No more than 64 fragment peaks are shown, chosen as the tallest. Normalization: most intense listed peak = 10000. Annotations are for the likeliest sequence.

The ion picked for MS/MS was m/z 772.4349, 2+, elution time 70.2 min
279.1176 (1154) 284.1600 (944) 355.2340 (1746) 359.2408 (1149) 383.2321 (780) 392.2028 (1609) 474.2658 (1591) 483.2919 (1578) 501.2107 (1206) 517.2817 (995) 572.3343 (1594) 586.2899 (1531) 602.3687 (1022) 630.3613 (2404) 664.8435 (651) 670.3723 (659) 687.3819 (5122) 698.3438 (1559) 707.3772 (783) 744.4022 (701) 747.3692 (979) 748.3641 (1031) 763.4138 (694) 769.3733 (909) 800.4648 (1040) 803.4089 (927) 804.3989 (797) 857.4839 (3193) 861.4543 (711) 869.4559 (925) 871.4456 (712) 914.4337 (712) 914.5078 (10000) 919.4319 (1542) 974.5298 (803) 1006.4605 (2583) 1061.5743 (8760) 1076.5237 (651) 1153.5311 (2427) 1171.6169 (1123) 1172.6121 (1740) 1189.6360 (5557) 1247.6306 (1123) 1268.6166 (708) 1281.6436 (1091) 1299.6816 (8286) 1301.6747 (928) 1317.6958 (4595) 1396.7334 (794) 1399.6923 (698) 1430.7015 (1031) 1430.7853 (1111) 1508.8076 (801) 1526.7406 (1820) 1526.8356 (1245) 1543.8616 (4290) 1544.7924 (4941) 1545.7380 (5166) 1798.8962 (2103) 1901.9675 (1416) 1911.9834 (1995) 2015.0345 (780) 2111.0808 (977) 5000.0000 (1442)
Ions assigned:
359.24 y3
474.27 y4
800.46 y7
914.51 y9
1061.57 y10
1189.64 y11
1317.70 y12
1430.79 y13
355.23 b3
483.29 b4
630.36 b5
687.38 b6
744.40 b7
857.48 b8
1171.62 y11-H2O
1172.61 y11-NH3
1299.68 y12-H2O
707.38 y13-NH3²⁺
602.37 a5
1543.86 prec
Likeliest peptide: ILQQFGGINVDALR (prob. 99%)
Modifications: none
Formula: C69H114N20O20
Matched intensity: 53%
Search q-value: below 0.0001
Observed mass: 1542.855 Da

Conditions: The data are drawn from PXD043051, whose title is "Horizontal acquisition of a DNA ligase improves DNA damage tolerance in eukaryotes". Sample from Adineta vaga. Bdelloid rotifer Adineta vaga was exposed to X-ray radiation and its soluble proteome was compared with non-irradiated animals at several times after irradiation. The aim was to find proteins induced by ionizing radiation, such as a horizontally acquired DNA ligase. Enzyme used for proteolysis: trypsin. For these measurements the instrument was timsTOF Pro.